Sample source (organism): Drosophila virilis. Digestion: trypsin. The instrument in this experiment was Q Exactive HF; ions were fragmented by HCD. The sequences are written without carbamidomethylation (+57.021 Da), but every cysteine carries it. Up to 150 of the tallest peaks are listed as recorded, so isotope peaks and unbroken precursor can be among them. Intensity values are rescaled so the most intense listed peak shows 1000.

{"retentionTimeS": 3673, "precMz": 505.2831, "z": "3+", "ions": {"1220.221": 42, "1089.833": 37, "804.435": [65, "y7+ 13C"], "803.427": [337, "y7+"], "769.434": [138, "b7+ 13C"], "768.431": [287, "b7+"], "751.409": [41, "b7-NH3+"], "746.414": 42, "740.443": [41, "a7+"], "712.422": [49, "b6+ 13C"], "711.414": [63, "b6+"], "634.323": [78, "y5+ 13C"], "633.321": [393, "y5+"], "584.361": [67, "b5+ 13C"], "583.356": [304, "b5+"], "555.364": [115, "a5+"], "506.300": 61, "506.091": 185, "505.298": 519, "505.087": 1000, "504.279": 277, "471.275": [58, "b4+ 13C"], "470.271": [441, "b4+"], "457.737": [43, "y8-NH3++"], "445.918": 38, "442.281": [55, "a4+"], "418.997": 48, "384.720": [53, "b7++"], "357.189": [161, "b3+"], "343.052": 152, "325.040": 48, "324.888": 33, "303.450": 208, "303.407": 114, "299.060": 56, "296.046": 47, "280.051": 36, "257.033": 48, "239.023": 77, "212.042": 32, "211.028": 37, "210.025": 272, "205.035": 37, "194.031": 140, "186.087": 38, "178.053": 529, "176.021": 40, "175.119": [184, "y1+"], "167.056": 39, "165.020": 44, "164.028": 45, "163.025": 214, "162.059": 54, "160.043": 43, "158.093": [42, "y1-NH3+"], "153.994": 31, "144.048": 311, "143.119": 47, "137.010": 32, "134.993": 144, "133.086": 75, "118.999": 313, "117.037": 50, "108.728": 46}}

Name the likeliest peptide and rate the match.
RAELLQGLESLER (almost certain, 99%)

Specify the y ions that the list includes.
y1, y5 and y7.

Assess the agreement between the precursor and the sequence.
Referenced to the computed m/z of 505.2826, the error is +1.0 ppm.

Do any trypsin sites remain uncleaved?
Number missed: 1, directly after R1.